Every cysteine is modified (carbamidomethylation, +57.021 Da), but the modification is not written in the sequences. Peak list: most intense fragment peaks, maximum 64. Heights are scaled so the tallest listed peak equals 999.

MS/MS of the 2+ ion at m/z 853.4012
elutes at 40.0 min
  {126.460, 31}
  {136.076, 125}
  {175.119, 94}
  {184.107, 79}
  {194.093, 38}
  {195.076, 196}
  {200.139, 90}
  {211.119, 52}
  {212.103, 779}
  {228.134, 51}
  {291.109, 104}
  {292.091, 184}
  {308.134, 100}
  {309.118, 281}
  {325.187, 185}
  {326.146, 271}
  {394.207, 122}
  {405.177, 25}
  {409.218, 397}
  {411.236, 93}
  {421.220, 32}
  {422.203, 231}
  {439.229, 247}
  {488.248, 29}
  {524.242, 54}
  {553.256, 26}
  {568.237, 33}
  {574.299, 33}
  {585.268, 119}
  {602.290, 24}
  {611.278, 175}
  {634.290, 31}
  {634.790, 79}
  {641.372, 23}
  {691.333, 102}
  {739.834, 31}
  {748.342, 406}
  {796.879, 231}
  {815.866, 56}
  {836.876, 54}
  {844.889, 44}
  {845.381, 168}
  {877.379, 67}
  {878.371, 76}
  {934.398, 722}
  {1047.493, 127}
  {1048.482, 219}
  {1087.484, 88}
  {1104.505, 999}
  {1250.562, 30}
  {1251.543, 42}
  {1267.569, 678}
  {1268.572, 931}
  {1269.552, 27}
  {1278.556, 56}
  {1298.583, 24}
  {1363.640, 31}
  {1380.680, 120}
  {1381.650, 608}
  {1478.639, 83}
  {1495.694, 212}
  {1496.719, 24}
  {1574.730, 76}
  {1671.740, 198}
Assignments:
175.119: y1 +R
409.218: y3 +SF
524.242: y4 +D
611.278: y5 +S
748.342: y6 +H
877.379: y7 +E
934.398: y8 +G
1047.493: y9 +L
1104.505: y10 +G
1267.569: y11 +Y
634.290: y11++
212.103: b2 +NP
326.146: b3 +N
439.229: b4 +L
602.290: b5 +Y
1087.484: y10-NH3
1363.640: y12-NH3
1574.730: y14-NH3
194.093: b2-H2O
195.076: b2-NH3
308.134: b3-H2O
309.118: b3-NH3
421.220: b4-H2O
422.203: b4-NH3
585.268: b5-NH3
184.107: a2
411.236: a4
574.299: a5
844.889: parent-NH3++
200.139: int(NL-CO)
228.134: int(NL)
325.187: int(PNL)
488.248: int(PNLY)
136.076: imm Y
1268.572: y11 isotope
Suggested sequence: NPNLYGLGEHSDSFR - confident, 99%
Precursor error: +1.3 ppm; Intensity explained: 72%; Cleavages seen: 12 of 14; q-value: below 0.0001; Observed mass: 1704.788 Da; Residues the ladder does not order: N1-P2, S13-F14

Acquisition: The sample comes from Sordaria macrospora. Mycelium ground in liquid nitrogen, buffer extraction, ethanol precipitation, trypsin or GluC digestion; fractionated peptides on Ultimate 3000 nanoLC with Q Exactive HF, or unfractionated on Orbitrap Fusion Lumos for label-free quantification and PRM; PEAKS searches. Recorded for this sample: strain: R19027 (wild type); genotype: wild type; genome: PRJNA391581; material: mycelium; time: 7 days; medium: BMM liquid medium; method: trypsin digestion, pH 8. For digestion, trypsin was used.